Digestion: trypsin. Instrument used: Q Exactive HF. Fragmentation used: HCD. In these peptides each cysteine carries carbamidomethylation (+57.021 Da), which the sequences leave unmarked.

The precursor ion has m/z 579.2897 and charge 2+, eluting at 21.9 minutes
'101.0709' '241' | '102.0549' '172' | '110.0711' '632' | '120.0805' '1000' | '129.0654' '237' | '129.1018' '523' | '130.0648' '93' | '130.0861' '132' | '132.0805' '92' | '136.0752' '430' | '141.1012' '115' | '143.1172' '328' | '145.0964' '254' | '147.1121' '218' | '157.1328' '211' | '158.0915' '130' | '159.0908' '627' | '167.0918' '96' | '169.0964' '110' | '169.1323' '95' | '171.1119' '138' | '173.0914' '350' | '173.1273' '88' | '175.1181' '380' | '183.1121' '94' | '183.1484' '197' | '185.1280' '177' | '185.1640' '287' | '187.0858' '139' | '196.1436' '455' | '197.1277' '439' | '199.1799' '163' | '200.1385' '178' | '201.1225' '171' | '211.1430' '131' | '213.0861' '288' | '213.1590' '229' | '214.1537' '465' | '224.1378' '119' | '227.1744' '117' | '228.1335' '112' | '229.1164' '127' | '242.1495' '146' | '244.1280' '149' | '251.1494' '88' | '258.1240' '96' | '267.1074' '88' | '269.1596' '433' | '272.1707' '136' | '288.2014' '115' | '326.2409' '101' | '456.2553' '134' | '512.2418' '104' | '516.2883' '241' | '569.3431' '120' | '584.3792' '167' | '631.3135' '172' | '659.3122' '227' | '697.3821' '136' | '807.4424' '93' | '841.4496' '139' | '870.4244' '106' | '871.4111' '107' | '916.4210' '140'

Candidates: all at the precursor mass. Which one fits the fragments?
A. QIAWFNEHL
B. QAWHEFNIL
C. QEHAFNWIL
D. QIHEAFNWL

A, QIAWFNEHL.

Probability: 0.98
Identified fragments:
- y2, 269.16
- y4, 512.24
- y5, 659.31
- y7, 916.42
- b2, 242.15
- y2-H2O, 251.15
- b2-H2O, 224.14
- b7-H2O, 871.41
- a1, 101.07
- a2, 214.15
- imm(E), 102.05
- imm(H), 110.07
- imm(F), 120.08
- imm(W), 159.09